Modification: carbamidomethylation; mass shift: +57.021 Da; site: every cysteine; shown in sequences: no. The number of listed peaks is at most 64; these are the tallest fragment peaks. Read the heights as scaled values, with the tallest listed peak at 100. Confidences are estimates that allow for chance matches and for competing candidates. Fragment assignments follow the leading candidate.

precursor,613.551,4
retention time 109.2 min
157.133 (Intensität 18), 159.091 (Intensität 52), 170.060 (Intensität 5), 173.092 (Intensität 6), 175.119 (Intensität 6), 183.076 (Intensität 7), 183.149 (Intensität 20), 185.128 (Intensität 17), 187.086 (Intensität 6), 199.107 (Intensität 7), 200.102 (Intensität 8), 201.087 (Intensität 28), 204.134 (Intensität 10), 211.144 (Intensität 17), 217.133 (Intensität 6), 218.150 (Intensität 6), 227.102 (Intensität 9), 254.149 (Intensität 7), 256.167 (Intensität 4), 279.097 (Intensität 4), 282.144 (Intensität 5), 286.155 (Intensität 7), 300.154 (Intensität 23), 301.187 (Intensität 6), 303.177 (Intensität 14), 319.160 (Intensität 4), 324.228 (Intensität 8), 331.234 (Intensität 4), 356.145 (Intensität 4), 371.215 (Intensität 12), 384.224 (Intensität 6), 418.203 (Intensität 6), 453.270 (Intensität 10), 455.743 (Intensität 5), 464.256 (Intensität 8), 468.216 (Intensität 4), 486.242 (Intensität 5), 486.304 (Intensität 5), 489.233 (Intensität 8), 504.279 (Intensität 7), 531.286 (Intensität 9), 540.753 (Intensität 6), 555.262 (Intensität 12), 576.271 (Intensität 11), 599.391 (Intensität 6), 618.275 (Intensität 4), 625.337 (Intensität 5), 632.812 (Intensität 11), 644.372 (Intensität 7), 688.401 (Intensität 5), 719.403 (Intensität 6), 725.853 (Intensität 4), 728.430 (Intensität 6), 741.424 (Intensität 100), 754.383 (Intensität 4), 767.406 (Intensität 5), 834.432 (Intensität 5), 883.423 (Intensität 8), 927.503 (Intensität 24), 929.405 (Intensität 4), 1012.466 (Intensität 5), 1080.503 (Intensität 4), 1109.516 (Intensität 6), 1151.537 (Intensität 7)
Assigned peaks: y2+ +GK (204.134) | y3+ +D (319.160) | y5+ +GK (504.279) | y7+ +SK (719.403) | y8+ +D (834.432) | y10+ +DM (1080.503) | y10++ (540.753) | y11+ +A (1151.537) | y11++ (576.271) | y12++ +L (632.812) | y13++ +W (725.853) | b2+ +AL (185.128) | b3+ +A (256.167) | b4+ +Q (384.224) | a2+ (157.133) | internal-LAD (300.154) | internal-PIYD (489.233) | internal-PIYDE (618.275) | Imm-W (159.091)
Sequences that fit:
#1 ALAQPIYDEWLADMDSKGKDGK (confident)
Source protein: TRAP dicarboxylate transporter, DctP subunit (SPO3693, Q5LM71) | Observed mass: 2450.175 Da | Order not shown by the fragments: A1-L2, P5-E9, D13-M14, S16-K17, G18-K19, G21-K22
Another precursor seems to contribute: KFPLLEPEEEYMLAK [z=3] - y2+ (218.150) | y3+ (331.234) | b4+ (486.304) | b5+ (599.391) | y5+ (625.337) | b6+ (728.430) | y6+ (754.383) | y7+ (883.423) | y8+ (1012.466) | y9+ (1109.516)

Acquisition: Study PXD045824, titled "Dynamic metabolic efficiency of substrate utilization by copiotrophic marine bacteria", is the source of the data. Organisms in this study: Alteromonas macleodii and Ruegeria pomeroyi DSS-3. Protein digestion was performed with trypsin. The peptides were measured on Orbitrap Fusion.